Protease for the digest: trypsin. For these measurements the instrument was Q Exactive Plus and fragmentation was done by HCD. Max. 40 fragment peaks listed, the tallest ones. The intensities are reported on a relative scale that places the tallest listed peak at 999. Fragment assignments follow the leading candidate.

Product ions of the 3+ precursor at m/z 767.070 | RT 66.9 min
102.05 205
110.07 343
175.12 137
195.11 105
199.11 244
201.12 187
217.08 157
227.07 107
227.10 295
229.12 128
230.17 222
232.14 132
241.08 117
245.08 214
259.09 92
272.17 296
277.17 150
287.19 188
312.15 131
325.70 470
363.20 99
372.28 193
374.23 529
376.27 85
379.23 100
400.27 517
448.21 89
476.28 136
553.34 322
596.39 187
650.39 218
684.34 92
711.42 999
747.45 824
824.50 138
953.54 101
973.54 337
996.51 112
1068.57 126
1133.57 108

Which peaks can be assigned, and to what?
y1 +R = 175.12, y2 +P = 272.17, y5 +PAI = 553.34, y5++ = 277.17, y6 +P = 650.39, y6++ = 325.70, y7 +P = 747.45, y7++ = 374.23, y9 +PE = 973.54, b1 +[+229.1629]-G = 287.19, b2 +L = 400.27, b4 +PV = 596.39, b5 +D = 711.42, b6 +I = 824.50, b7 +E = 953.54, b8 +D = 1068.57, a2 = 372.28, int PP = 195.11, int EP-CO = 199.11, int DI-CO = 201.12, int ED-CO = 217.08, int ED-H2O = 227.07, int EP = 227.10, int DI = 229.12, int EE-H2O = 241.08, int ED = 245.08, int EE = 259.09, int PVD = 312.15, int PPPA = 363.20, int PPAI = 379.23, int PPPAI = 476.28, imm E = 102.05, tag ion = 230.17

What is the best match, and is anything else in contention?
[+229.1629]-GLPVDIEDEEPEPPPAIPR, secure, 99%

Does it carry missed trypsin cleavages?
No missed cleavages.